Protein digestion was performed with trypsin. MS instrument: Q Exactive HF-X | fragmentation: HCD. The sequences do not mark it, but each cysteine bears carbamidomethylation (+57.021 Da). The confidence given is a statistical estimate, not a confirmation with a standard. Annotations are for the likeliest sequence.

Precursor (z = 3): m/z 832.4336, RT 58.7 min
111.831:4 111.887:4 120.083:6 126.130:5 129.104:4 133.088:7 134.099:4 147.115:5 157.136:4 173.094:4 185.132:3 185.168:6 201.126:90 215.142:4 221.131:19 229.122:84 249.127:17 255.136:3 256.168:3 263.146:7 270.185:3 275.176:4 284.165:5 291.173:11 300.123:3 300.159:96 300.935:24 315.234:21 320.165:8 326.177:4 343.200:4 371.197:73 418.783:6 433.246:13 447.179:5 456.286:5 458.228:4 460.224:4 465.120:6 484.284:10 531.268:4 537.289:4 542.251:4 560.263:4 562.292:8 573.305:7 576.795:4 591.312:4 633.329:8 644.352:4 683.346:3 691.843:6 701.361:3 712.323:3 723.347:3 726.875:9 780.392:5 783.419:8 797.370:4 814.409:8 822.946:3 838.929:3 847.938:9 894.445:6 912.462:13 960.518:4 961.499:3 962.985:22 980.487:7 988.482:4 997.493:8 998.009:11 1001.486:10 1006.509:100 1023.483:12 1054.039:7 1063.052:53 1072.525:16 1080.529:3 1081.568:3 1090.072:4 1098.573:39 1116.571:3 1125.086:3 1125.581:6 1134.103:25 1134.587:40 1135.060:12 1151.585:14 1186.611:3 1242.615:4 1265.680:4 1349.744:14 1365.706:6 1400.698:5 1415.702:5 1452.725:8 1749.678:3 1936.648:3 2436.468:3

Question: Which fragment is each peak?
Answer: y(1)+ 147.12, y(2)+ 275.18, y(4)+ 433.25, y(5)+ 562.29, y(6)+ 633.33, y(7)+ 780.39, y(8)+ 894.45, y(9)+ 1023.48, y(10)+ 1151.59, y(12)+ 1365.71, y(13)+ 1452.73, y(13)++ 726.88, y(14)++ 783.42, y(15)++ 847.94, y(16)++ 912.46, y(17)++ 962.99, y(18)++ 1006.51, y(19)++ 1063.05, y(20)++ 1098.57, y(21)++ 1134.10, b(2)+ 229.12, b(3)+ 300.16, b(4)+ 371.20, b(5)+ 484.28, y(1)-H2O+ 129.10, y(15)-H2O++ 838.93, y(18)-H2O++ 997.49, y(18)-NH3++ 998.01, y(19)-H2O++ 1054.04, y(20)-NH3++ 1090.07, y(21)-H2O++ 1125.09, y(21)-NH3++ 1125.58, a(2)+ 201.13, a(4)+ 343.20, a(5)+ 456.29, internal LA-CO 157.14, internal LA 185.13, internal TI 215.14, internal LAA 256.17, internal STEE 447.18, imm(F) 120.08

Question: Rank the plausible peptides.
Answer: {"DLAAISTEELSTIKENFAEGTQK": "confident, 99%"}

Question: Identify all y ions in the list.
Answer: y1, y2, y4, y5, y6, y7, y8, y9, y10, y12, y13, y14, y15, y16, y17, y18, y19, y20 and y21.

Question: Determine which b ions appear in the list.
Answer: b2, b3, b4 and b5.

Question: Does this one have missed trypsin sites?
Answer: 1 found, after K14.